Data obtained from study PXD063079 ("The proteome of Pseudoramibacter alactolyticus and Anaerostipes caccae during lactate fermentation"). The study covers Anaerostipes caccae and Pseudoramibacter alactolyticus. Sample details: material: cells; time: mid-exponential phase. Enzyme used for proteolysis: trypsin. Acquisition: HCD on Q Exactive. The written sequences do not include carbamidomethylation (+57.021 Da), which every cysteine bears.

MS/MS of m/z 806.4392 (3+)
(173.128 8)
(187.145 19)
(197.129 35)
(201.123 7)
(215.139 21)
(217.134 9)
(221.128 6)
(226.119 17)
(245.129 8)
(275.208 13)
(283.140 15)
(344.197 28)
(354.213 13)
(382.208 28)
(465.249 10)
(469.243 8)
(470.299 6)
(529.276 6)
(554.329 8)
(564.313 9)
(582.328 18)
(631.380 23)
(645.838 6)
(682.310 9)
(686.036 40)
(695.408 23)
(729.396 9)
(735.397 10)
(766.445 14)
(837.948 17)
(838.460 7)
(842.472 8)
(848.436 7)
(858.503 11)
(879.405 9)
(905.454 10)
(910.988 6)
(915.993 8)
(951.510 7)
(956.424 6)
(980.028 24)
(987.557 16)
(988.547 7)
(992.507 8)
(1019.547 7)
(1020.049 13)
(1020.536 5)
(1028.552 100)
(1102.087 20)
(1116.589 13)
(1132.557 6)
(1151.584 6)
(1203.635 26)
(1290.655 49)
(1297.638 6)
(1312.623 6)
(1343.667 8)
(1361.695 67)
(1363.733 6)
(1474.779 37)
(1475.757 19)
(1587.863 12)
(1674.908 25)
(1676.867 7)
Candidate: ITFPGAGVSLIASSEENINEIKK
How sure: 99%
Mods: none | Formula: C107H177N27O36 | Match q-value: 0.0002 | Protein match: Aminotransferase (ANACAC_01902, B0MEA7) | Residues the ladder does not order: I1-T2, G7-V8, N17-I18, N19-I21
Interpreted peaks:
* 173.128 = SL-CO internal
* 187.145 = a2
* 197.129 = b2-H2O
* 201.123 = SL internal
* 215.139 = b2
* 217.134 = FP-CO internal
* 226.119 = PGA internal
* 245.129 = FP internal
* 275.208 = y2
* 283.140 = PGAG internal
* 344.197 = b3-H2O
* 382.208 = PGAGV internal
* 469.243 = PGAGVS internal
* 631.380 = y5
* 645.838 = y11 2+
* 686.036 = y20 3+
* 837.948 = y15 2+
* 858.503 = y7
* 915.993 = y17 2+
* 951.510 = y18 2+
* 980.028 = y19 2+
* 987.557 = y8
* 1019.547 = y20-H2O 2+
* 1020.049 = y20-NH3 2+
* 1028.552 = y20 2+
* 1102.087 = y21 2+
* 1116.589 = y9
* 1203.635 = y10
* 1290.655 = y11
* 1343.667 = y12-H2O
* 1361.695 = y12
* 1474.779 = y13
* 1587.863 = y14
* 1674.908 = y15